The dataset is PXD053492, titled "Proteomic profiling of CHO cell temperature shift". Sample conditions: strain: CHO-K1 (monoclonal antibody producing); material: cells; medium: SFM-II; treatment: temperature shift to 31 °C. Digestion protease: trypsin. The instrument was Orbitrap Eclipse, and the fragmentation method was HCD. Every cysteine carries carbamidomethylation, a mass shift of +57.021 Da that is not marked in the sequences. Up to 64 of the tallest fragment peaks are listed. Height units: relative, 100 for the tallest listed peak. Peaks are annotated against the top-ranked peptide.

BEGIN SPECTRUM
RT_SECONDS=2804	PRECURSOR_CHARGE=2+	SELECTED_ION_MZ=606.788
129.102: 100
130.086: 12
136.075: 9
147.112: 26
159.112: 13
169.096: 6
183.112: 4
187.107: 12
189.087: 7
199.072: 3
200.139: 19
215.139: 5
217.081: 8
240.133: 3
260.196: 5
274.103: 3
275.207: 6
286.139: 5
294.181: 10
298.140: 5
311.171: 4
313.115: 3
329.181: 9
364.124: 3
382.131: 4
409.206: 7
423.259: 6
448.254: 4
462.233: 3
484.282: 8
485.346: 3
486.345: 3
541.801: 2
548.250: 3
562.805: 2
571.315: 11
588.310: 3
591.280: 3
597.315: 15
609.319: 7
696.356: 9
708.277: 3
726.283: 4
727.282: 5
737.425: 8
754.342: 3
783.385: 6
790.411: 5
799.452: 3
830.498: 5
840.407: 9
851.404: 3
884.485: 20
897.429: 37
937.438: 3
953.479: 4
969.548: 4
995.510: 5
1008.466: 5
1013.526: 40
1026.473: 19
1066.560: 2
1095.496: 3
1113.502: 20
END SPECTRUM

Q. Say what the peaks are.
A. 147.112 -> y1 +K, 294.181 -> y2 +F, 409.206 -> y3 +D, 609.319 -> y5 +SI, 696.356 -> y6 +S, 783.385 -> y7 +S, 840.407 -> y8 +G, 897.429 -> y9 +G, 1026.473 -> y10 +E, 1113.502 -> y11 +S, 187.107 -> b2 +VS, 129.102 -> y1-H2O, 130.086 -> y1-NH3, 1008.466 -> y10-H2O, 1095.496 -> y11-H2O, 548.250 -> y11-H2O++, 169.096 -> b2-H2O, 298.140 -> b3-H2O, 159.112 -> a2, 274.103 -> int(SEG)

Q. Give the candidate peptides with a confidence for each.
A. VSEGGSSSIDFK [almost certain]
Probable second peptide in the scan: AKEFTNVYIK, 2+, precursor 606.83. Ions: 200.139 -> b2, 260.196 -> y2, 329.181 -> b3, 423.259 -> y3, 790.411 -> b7, 884.485 -> y7, 1013.526 -> y8, 1066.560 -> b9